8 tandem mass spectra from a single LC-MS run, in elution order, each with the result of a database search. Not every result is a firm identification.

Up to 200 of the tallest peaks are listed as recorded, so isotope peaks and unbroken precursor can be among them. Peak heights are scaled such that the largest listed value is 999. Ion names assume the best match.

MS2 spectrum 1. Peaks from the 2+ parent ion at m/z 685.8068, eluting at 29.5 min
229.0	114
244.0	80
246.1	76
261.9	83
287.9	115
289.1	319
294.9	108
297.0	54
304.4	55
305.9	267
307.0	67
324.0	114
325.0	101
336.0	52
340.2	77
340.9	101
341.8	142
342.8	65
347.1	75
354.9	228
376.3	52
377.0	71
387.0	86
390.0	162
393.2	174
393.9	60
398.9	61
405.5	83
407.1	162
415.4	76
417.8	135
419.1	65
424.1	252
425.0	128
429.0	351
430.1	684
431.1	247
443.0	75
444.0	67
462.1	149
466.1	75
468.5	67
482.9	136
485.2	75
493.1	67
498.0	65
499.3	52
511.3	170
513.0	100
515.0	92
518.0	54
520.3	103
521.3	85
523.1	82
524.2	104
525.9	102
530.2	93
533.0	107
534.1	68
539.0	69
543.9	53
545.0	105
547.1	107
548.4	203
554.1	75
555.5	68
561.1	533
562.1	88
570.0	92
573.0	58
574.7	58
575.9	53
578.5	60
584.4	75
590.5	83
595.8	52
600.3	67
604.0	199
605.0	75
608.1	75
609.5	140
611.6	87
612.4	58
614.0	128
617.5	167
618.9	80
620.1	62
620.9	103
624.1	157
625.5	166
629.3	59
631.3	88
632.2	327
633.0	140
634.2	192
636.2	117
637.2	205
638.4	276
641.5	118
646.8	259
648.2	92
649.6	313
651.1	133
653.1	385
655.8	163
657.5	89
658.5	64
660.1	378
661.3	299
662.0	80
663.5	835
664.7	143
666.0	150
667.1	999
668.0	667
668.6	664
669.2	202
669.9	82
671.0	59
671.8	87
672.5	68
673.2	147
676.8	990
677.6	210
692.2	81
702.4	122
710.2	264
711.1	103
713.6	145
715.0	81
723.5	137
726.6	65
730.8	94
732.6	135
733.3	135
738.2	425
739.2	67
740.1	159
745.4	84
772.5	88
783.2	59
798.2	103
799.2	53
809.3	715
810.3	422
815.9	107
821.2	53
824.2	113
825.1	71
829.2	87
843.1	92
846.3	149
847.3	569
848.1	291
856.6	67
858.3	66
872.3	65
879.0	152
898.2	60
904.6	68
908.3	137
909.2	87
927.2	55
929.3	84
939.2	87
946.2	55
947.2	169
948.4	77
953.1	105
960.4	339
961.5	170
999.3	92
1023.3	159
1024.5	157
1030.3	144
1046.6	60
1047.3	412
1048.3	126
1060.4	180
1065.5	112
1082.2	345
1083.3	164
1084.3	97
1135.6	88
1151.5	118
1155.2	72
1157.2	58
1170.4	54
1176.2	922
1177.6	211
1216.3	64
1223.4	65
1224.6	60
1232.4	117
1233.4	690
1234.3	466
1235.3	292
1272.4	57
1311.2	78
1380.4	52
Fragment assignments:
| m/z | ion |
|---|---|
| 289.1 | y2 +NR |
| 547.1 | y4 +Q(deam)E |
| 847.3 | y6 +WN |
| 960.4 | y7 +L |
| 1047.3 | y8 +S |
| 1176.2 | y9 +E |
| 1233.4 | y10 +G |
| 324.0 | b3 +HGE |
| 710.2 | b6 +SLW |
| 824.2 | b7 +N |
| 1082.2 | b9 +Q(deam)E |
| 305.9 | b3-H2O |
| 692.2 | b6-H2O |
| 524.2 | b5 or y8(2+) |
| 676.8 | parent-H2O(2+) |
| 711.1 | b6 isotope |
| 825.1 | b7 isotope |
| 848.1 | y6 isotope |
| 961.5 | y7 isotope |
| 1048.3 | y8 isotope |
| 1083.3 | b9 isotope |
| 1234.3 | y10 isotope |
Putative IDs:
1. HGESLWNQ(deam)ENR - very high, 98%
Order not fixed by the main ion series: Q8-E9, N10-R11

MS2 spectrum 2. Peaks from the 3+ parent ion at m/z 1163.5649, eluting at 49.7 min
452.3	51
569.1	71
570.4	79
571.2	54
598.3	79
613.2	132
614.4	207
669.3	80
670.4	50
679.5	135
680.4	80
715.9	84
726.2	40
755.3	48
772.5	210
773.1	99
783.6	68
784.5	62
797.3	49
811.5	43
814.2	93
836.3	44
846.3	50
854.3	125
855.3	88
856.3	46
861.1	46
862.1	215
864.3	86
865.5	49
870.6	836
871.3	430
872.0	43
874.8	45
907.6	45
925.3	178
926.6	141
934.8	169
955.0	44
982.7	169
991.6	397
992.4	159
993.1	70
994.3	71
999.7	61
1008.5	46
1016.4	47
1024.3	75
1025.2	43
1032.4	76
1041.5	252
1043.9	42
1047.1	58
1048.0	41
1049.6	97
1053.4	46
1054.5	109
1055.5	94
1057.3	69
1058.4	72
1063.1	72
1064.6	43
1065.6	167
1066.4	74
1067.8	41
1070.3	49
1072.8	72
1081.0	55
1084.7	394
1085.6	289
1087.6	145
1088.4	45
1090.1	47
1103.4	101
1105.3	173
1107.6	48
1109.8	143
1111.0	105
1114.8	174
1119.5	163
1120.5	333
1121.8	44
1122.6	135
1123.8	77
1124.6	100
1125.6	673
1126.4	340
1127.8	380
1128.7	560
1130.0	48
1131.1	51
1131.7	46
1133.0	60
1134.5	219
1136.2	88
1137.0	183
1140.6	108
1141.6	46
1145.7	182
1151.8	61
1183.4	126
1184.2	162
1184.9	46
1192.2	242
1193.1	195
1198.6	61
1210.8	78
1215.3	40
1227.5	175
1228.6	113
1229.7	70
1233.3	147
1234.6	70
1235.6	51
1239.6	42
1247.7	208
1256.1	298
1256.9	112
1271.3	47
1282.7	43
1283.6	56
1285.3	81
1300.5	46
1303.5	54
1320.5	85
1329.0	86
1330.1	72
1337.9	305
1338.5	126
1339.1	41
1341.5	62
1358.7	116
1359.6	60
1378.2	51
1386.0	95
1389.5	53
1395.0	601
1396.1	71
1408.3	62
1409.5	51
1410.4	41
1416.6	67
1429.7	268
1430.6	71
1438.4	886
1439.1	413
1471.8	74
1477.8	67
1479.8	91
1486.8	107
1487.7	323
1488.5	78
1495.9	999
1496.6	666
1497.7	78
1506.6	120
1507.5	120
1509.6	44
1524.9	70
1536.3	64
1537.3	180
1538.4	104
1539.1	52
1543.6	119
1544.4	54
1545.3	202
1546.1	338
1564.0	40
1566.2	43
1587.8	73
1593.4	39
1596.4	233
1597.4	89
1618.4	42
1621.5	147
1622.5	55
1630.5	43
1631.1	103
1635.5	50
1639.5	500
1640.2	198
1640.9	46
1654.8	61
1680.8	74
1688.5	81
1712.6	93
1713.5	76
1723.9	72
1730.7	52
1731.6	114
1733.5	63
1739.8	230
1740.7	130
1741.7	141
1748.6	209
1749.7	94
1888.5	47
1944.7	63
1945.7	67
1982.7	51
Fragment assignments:
| m/z | ion |
|---|---|
| 598.3 | y5 |
| 669.3 | y6 +A |
| 783.6 | y7 +N |
| 854.3 | y8 +A |
| 1140.6 | y11 +SQA |
| 1227.5 | y12 +S |
| 614.4 | y12(2+) |
| 1358.7 | y13 +M |
| 1429.7 | y14 +A |
| 1543.6 | y15 +N |
| 772.5 | y15(2+) |
| 1739.8 | y17 +PV |
| 870.6 | y17(2+) |
| 934.8 | y18(2+) +Q |
| 991.6 | y19(2+) +N |
| 1041.5 | y20(2+) +V |
| 1084.7 | y21(2+) +S |
| 1127.8 | y22(2+) +S |
| 1192.2 | y23(2+) +Q |
| 1256.1 | y24(2+) +Q |
| 1337.9 | y25(2+) +Y |
| 1395.0 | y26(2+) +N |
| 1438.4 | y27(2+) +S |
| 1495.9 | y28(2+) +D |
| 1545.3 | y29(2+) +V |
| 1639.5 | y31(2+) +ST |
| 1125.6 | y32(3+) +P |
| 613.2 | b6 |
| 814.2 | b8 +SN |
| 1320.5 | b12 |
| 1506.6 | b14 +SV |
| 1065.6 | b20(2+) |
| 855.3 | y8 isotope |
| 1141.6 | y11 isotope |
| 1228.6 | y12 isotope |
| 1359.6 | y13 isotope |
| 1430.6 | y14 isotope |
| 1507.5 | b14 isotope |
| 1544.4 | y15 isotope |
| 1740.7 | y17 isotope |
Putative IDs:
1. IPSTVDSNYQQSSVNQPVNAMSSQAANARPTPK via the M+1 peak - moderate, 80%

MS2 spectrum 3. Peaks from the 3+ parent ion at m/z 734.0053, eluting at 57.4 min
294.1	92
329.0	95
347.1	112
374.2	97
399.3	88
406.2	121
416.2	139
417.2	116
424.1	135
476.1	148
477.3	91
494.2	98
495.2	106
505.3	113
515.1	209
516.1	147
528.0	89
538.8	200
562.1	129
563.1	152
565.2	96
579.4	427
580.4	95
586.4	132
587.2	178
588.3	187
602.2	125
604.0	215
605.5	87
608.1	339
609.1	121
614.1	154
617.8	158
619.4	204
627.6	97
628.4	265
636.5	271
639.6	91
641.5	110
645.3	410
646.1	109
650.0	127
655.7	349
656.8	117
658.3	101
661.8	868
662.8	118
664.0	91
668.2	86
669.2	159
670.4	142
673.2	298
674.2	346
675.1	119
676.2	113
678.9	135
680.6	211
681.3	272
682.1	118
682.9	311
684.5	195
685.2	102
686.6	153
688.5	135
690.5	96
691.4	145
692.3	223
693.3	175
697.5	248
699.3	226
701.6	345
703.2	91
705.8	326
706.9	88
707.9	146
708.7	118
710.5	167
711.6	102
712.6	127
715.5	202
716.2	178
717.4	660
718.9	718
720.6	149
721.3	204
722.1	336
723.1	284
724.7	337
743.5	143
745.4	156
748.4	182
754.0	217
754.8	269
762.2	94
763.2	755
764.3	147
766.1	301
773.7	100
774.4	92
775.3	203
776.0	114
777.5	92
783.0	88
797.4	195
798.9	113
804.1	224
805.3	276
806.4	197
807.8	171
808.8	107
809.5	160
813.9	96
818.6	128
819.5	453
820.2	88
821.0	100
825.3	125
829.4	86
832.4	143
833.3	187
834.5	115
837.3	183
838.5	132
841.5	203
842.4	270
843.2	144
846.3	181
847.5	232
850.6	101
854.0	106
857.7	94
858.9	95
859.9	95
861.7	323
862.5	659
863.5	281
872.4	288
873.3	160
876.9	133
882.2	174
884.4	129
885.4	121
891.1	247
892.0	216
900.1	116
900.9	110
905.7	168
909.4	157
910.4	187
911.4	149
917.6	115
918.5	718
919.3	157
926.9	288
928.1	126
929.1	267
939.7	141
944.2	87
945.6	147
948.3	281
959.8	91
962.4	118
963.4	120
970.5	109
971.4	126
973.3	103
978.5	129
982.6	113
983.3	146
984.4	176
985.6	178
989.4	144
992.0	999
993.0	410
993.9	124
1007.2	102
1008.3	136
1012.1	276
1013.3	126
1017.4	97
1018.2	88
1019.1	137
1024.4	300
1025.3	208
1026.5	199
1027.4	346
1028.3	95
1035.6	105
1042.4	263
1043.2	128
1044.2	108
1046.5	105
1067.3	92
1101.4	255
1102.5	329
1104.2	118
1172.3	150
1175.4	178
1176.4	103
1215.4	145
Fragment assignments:
| m/z | ion |
|---|---|
| 347.1 | y3 +EAK |
| 476.1 | y4 +E |
| 692.3 | y6 +ES |
| 763.2 | y7 +A |
| 910.4 | y8 +F |
| 1024.4 | y9 +N |
| 842.4 | b7 |
| 989.4 | b8 +F |
| 645.3 | b11(2+) +SVN |
| 718.9 | b12(2+) +F |
| 862.5 | b15(2+) +AES |
| 1027.4 | b18(2+) +EEA |
| 764.3 | y7 isotope |
| 1025.3 | y9 isotope |
Putative IDs:
1. NHYQAEVFSVNFAESEEAK via the M+1 peak - high, 85%
Order not fixed by the main ion series: N1-V7, S9-V10, E14-S15, E17-A18

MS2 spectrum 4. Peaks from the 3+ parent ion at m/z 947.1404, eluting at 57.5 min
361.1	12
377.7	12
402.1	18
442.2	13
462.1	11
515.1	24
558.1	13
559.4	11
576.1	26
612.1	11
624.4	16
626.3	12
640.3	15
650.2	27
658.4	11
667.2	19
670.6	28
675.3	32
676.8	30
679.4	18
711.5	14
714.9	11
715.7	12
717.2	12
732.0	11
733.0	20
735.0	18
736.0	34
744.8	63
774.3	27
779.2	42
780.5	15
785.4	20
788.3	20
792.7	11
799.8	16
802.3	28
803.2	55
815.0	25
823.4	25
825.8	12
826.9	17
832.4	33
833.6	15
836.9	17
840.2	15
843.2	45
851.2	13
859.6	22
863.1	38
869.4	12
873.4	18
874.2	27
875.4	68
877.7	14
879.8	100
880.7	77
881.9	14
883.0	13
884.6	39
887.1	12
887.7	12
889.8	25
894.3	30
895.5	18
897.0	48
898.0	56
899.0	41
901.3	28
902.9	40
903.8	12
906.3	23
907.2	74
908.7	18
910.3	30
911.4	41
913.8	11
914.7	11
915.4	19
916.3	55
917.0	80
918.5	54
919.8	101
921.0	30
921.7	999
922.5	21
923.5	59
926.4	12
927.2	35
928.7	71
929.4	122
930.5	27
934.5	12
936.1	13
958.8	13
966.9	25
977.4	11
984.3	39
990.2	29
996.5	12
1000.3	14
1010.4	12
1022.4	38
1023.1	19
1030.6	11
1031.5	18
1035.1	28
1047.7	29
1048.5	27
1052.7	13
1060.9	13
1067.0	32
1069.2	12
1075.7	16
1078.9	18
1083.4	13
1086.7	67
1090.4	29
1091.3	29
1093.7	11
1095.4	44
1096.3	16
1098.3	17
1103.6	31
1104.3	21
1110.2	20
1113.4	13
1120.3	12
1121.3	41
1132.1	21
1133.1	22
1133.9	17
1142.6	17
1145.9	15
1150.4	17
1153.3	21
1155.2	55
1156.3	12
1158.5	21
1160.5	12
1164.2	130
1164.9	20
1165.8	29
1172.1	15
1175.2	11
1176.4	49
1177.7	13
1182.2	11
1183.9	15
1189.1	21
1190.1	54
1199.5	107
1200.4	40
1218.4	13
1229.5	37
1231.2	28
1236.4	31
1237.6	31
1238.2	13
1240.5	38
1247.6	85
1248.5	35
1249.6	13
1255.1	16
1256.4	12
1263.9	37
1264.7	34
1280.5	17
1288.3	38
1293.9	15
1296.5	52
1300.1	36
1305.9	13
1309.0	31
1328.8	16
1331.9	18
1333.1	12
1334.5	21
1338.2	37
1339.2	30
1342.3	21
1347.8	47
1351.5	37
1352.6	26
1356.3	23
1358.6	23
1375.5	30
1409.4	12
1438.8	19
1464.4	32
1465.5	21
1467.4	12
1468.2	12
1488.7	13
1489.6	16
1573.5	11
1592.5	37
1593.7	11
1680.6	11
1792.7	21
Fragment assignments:
| m/z | ion |
|---|---|
| 576.1 | y5 |
| 675.3 | y6 +V |
| 803.2 | y7 +K |
| 918.5 | y8 +D |
| 1176.4 | y10 +EE |
| 1247.6 | y11 +A |
| 1375.5 | y12 +Q |
| 744.8 | y13(2+) +L |
| 802.3 | y14(2+) +D |
| 917.0 | y16(2+) +LD |
| 966.9 | y17(2+) +T |
| 1095.4 | y19(2+) +Q(deam)Q |
| 1164.2 | y20(2+) +H |
| 1199.5 | y21(2+) +A |
| 650.2 | b6 |
| 779.2 | b7 +Q(deam) |
| 907.2 | b8 +Q |
| 1121.3 | b10 +TL |
| 1236.4 | b11 +D |
| 1351.5 | b12 +D |
| 1464.4 | b13 +L |
| 1592.5 | b14 +Q |
| 832.4 | b15(2+) +A |
| 1792.7 | b16 +E |
| 1296.5 | b23(2+) |
| 1158.5 | y10-H2O |
| 1229.5 | y11-H2O |
| 879.8 | y23-H2O(3+) |
| 1248.5 | y11 isotope |
| 1352.6 | b12 isotope |
| 1465.5 | b13 isotope |
| 1593.7 | b14 isotope |
Putative IDs:
1. ALQEAHQ(deam)QTLDDLQAEEDKVNTLTK - moderate, 65%
2. ALQEAHQQ(deam)TLDDLQAEEDKVNTLTK - very low, 30%
These differ only in where the modification sits.

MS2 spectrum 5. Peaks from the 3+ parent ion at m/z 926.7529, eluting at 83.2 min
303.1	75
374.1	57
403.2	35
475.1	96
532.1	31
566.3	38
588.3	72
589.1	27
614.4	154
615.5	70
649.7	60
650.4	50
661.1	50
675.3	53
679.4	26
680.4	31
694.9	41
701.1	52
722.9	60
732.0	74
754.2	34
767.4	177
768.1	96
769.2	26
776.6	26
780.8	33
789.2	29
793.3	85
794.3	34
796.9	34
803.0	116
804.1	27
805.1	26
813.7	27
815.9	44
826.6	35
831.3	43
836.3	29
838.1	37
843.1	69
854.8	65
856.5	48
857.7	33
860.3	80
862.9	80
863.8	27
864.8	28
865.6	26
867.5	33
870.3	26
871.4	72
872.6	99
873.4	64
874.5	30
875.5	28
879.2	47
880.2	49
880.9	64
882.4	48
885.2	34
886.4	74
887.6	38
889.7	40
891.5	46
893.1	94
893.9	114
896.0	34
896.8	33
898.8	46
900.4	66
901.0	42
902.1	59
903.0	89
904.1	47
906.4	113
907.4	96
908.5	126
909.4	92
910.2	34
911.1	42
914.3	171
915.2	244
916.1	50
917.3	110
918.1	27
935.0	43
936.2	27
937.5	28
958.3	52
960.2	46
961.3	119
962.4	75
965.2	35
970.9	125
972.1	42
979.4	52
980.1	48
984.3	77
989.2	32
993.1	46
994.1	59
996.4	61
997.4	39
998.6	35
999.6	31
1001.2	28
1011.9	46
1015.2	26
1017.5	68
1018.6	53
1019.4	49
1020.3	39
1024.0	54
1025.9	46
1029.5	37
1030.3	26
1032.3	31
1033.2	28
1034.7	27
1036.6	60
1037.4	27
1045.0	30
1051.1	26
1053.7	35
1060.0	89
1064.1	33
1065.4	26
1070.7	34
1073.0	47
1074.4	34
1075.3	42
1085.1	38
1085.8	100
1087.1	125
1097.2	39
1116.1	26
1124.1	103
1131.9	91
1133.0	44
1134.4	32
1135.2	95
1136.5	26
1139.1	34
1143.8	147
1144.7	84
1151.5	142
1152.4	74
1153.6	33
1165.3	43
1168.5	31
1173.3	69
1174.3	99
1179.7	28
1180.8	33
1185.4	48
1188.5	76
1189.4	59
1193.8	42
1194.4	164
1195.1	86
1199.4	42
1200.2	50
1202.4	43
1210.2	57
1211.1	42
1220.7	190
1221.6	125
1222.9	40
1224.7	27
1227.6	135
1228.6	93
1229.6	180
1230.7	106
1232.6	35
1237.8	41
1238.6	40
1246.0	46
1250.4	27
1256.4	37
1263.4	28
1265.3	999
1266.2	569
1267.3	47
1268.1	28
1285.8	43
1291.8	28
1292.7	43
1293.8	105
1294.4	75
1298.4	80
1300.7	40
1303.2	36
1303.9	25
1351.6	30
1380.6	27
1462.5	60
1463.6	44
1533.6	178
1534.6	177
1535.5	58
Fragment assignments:
| m/z | ion |
|---|---|
| 403.2 | y3 +VER |
| 679.4 | y5 +YI |
| 793.3 | y6 +N |
| 906.4 | y7 +I |
| 1292.7 | y11 |
| 1124.1 | y20(2+) |
| 1227.6 | b11 |
| 614.4 | b11(2+) |
| 1131.9 | b21(2+) |
| 767.4 | y14-H2O(2+) |
| 1293.8 | b24-H2O(2+) |
| 794.3 | y6 isotope |
| 1228.6 | b11 isotope |
Putative IDs:
1. DSMVVCWGHPDSDGGSEIINYIVER - very high, 99%
Order not fixed by the main ion series: D1-V5, C6-D11, S12-G14, G15-I18, V23-R25

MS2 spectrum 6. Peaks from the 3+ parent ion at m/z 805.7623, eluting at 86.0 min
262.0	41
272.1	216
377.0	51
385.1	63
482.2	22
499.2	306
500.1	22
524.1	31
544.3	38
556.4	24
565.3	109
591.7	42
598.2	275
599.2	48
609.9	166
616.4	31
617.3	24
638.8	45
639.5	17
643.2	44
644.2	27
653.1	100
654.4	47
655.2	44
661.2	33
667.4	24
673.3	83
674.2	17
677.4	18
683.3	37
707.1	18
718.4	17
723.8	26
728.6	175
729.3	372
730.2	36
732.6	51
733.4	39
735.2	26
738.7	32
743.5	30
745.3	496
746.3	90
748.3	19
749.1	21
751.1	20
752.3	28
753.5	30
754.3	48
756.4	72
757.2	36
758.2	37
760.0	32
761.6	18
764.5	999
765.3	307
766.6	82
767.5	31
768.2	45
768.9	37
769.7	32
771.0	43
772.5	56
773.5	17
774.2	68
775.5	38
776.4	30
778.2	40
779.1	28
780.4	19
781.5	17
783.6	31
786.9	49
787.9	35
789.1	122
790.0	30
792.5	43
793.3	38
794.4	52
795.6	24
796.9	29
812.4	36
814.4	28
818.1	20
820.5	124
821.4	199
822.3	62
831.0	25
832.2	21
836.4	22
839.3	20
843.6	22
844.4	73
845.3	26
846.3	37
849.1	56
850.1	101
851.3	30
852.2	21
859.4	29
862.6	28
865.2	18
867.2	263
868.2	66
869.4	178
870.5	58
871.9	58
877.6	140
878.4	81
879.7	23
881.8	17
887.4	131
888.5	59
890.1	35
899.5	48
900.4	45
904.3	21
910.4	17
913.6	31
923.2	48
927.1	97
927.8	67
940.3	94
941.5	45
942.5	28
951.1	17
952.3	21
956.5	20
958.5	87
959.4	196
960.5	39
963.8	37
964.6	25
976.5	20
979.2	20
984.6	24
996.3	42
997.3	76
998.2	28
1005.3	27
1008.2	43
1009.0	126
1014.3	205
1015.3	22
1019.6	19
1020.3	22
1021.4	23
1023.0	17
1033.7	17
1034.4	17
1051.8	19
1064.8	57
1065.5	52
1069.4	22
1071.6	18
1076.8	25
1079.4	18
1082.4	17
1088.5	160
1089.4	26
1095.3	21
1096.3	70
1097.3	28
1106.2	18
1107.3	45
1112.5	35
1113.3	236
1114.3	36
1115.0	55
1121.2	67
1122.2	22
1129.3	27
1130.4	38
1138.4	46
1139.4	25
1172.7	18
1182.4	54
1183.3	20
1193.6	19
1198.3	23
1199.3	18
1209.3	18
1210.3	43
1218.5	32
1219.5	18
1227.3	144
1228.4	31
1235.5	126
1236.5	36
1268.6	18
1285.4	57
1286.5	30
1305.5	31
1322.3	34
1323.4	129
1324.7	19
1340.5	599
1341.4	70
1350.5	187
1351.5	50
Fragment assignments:
| m/z | ion |
|---|---|
| 729.3 | y12(2+) |
| 764.5 | y13(2+) +A |
| 877.6 | y15(2+) +IL |
| 927.1 | y16(2+) +V |
| 887.4 | b8 |
| 958.5 | b9 +A |
Putative IDs:
1. SVVLYVILAPFDNEQSDLVHR via the M+1 peak - low, 50%
2. SVVLYVILAPFDNEQ(deam)SDLVHR - very low, 15%
3. SVVLYVILAPFDN(deam)EQSDLVHR - very low, 15%

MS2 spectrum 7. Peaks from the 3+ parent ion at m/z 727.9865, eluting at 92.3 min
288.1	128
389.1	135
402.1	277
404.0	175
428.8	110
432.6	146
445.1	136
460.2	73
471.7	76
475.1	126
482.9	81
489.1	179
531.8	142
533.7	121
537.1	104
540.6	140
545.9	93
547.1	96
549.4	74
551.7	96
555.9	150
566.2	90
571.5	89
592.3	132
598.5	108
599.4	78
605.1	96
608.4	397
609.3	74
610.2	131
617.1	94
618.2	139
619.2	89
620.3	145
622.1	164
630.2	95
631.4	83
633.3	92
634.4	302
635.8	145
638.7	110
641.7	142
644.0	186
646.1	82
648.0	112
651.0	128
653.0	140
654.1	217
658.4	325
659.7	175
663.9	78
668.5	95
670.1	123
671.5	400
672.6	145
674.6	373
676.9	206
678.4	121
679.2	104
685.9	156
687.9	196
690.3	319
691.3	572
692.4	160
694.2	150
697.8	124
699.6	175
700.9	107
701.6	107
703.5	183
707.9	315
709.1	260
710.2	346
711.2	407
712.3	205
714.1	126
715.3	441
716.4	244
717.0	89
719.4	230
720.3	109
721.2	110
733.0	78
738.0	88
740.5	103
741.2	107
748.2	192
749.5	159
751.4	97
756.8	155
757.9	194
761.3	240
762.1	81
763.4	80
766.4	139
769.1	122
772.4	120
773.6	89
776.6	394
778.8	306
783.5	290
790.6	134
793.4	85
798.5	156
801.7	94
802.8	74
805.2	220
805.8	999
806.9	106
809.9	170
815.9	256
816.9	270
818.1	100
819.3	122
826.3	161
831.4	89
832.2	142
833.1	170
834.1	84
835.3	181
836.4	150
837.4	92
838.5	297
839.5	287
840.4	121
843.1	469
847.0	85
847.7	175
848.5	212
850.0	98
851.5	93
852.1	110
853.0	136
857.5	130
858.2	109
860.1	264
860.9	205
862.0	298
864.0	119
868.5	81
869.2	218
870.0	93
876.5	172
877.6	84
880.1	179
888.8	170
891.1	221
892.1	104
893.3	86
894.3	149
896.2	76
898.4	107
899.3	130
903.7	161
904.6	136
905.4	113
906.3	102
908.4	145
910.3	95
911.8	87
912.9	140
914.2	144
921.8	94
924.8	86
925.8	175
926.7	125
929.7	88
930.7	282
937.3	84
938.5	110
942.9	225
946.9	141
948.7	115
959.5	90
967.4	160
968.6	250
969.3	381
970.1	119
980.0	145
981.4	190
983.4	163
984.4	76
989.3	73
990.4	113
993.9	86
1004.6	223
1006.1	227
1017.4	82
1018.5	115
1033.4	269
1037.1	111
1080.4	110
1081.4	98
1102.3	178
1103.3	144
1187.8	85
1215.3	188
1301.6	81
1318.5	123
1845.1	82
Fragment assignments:
| m/z | ion |
|---|---|
| 288.1 | y2 +LR |
| 618.2 | y5 +ESN |
| 967.4 | y8 +CMD |
| 1080.4 | y9 +L |
| 809.9 | y13(2+) |
| 896.2 | y15(2+) +AT |
| 969.3 | y16(2+) +F |
| 711.2 | b6 |
| 826.3 | b7 +D |
| 989.3 | b8 +Y |
| 1102.3 | b9 +I |
| 551.7 | b9(2+) |
| 608.4 | b10(2+) +L |
| 1318.5 | b11 +C |
| 891.1 | b15(2+) |
| 1004.6 | b17(2+) +NL |
| 715.3 | y6-H2O |
| 712.3 | b6 isotope |
| 716.4 | y6-H2O isotope |
| 1103.3 | b9 isotope |
Putative IDs:
1. EDFATFDYILCMDESNLR - moderate, 80%

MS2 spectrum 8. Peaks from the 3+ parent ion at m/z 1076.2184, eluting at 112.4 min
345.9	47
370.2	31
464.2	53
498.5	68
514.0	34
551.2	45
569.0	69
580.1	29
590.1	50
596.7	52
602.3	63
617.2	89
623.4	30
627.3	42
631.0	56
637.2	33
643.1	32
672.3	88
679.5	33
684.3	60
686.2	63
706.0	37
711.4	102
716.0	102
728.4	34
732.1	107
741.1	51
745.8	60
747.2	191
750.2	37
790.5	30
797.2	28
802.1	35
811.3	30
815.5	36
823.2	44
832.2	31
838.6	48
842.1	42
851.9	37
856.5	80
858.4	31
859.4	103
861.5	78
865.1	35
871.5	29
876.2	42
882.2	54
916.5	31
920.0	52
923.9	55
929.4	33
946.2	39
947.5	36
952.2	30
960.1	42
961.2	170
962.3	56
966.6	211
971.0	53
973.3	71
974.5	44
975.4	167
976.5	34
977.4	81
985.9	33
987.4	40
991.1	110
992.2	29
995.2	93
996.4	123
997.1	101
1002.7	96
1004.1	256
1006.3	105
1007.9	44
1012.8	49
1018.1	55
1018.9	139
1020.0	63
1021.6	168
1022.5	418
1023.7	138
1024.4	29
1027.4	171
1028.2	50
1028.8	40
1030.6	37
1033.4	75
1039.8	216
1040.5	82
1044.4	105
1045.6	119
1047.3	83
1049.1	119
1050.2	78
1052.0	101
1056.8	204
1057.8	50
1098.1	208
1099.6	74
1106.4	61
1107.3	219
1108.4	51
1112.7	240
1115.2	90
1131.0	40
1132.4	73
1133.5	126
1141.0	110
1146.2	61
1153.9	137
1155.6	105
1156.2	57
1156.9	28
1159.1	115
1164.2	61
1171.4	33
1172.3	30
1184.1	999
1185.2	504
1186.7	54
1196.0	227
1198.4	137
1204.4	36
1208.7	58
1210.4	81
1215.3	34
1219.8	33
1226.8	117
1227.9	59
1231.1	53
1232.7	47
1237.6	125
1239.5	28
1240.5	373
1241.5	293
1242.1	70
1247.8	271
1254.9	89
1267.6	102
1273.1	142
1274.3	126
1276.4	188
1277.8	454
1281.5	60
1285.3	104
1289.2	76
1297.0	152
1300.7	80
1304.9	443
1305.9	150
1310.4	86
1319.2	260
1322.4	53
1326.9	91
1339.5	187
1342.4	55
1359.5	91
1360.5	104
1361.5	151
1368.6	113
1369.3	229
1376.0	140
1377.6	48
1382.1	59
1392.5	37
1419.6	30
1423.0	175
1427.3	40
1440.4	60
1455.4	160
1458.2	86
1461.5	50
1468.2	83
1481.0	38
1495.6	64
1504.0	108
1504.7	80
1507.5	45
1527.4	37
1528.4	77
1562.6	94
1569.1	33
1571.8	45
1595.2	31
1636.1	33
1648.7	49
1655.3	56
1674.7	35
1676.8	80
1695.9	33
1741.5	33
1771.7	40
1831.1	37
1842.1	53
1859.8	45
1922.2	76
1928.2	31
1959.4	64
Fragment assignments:
| m/z | ion |
|---|---|
| 617.2 | y17(3+) |
| 1098.1 | y19(2+) +C(cam)W |
| 1155.6 | y20(2+) +D |
| 1184.1 | y21(2+) +G |
| 1240.5 | y22(2+) +L |
| 1276.4 | y23(2+) +A |
| 1304.9 | y24(2+) +G |
| 1368.6 | y25(2+) +Q |
| 1004.1 | y27(3+) +IC(cam) |
| 859.4 | b8 |
| 916.5 | b9 +G |
| 1377.6 | b12 +DC(cam)W |
| 1674.7 | b15 +LLA |
| 1458.2 | b27(2+) |
| 1359.5 | b12-H2O |
| 1107.3 | b21-H2O(2+) |
| 1285.3 | b24-H2O(2+) |
Putative IDs:
1. TDIC(cam)QGALGDC(cam)WLLAAIASLTLNETILHR via the M+1 peak - high, 90%
Order not fixed by the main ion series: T1-D2, I3-C4, C11-W12, L13-A15, A16-L27, H28-R29

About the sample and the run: The proteins were cleaved with trypsin. The spectra were recorded with CID fragmentation. The fragment scans are low resolution (about ±0.5 m/z).